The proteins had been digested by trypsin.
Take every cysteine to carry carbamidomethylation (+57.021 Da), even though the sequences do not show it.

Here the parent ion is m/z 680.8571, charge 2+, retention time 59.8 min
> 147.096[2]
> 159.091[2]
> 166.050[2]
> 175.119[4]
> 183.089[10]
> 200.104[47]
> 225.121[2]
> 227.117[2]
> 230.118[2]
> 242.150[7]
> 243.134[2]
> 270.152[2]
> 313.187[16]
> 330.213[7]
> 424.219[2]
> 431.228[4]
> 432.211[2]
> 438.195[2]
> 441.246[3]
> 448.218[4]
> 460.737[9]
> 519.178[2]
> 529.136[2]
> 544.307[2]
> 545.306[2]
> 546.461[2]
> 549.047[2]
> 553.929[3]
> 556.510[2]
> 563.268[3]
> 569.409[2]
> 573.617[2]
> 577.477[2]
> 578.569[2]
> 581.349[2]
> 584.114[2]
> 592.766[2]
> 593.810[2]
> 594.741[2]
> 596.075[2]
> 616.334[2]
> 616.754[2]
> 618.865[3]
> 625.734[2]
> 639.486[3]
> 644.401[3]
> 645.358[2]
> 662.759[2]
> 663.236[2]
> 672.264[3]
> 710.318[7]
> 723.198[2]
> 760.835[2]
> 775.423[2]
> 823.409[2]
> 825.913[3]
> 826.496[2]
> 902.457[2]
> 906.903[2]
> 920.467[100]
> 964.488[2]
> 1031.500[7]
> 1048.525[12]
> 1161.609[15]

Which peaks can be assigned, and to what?
y1 +R = 175.119; y6 = 823.409; y7 +P = 920.467; y7++ = 460.737; y8 +Q = 1048.525; y9 +L = 1161.609; b2 +AQ = 200.104; b3 +L = 313.187; b4 +Q = 441.246; y7-H2O = 902.457; y8-NH3 = 1031.500; b4-NH3 = 424.219; internal QL = 242.150

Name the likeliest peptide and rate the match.
1. AQLQPLFDCLR, confident

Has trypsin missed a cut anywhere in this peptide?
None.

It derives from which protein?
Acetyl-coA carboxylase ACC2 (ACC2, S8EUN2), residues 1213 to 1223.